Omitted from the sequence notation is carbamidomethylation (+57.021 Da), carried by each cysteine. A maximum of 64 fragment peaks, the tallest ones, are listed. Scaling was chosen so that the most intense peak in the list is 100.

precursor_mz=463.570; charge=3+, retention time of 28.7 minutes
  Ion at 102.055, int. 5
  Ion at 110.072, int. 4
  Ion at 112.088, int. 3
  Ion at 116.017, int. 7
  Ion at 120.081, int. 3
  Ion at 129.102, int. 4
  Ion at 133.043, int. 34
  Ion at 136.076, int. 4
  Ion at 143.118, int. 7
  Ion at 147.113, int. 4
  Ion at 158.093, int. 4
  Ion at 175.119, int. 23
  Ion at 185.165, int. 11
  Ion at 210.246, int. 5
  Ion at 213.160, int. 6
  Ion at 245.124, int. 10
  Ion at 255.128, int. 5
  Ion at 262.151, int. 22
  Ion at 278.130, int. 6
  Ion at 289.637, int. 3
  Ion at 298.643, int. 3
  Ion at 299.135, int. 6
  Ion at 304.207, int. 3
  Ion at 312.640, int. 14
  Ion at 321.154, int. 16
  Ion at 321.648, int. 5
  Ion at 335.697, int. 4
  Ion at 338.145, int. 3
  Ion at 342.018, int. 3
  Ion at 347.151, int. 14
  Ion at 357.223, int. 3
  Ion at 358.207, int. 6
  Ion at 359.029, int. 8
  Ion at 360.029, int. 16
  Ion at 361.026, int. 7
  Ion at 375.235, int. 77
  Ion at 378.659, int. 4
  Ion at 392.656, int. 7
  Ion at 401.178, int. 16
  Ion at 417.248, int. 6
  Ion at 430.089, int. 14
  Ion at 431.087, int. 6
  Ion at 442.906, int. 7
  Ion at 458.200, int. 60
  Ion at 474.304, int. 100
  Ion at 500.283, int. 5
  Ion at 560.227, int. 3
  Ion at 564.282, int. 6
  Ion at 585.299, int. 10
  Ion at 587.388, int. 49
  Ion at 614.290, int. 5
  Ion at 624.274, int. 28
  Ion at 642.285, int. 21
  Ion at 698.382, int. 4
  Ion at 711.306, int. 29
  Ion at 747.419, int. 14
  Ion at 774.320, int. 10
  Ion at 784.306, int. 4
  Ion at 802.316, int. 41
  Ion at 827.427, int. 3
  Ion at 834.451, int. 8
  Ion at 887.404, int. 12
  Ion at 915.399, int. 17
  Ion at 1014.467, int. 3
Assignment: REDGPSCLVLSR
Probability: 0.99
Explained intensity: 74%
Organism: Cupriavidus necator
Measured neutral mass: 1387.688 Da
Residues the ladder does not order: R1-D3
Explained peaks: Imm-E 102.055 | Imm-R-NH3 112.088 | Imm-C(cam) 133.043 | y1-NH3 158.093 | y1 175.119 | int. LV-CO 185.165 | int. LV 213.160 | y2-NH3 245.124 | y2 262.151 | b5++ 278.130 | b6-H2O++ 312.640 | b6++ 321.648 | y3-H2O 357.223 | y3-NH3 358.207 | y3 375.235 | b7-H2O++ 392.656 | b3 401.178 | b4 458.200 | y4 474.304 | b10++ 564.282 | y5 587.388 | a6 614.290 | b6-H2O 624.274 | b6 642.285 | y6 747.419 | a7 774.320 | b7-H2O 784.306 | b7 802.316 | y7 834.451 | a8 887.404 | b8 915.399 | b9 1014.467

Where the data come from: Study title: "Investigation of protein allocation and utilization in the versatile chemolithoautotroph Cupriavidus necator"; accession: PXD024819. Sample species: Cupriavidus necator H16. Recorded for this sample: strain: H16 (DSM 428); genome: GCA_000009285.2; material: whole cells; setting: chemostat steady state; medium: minimal medium, ammonium limitation (fructose carbon source); dilution rate: 0.20 per hour. Protease for the digest: trypsin. Mass spectrometer: Q Exactive HF. Fragmentation method: HCD.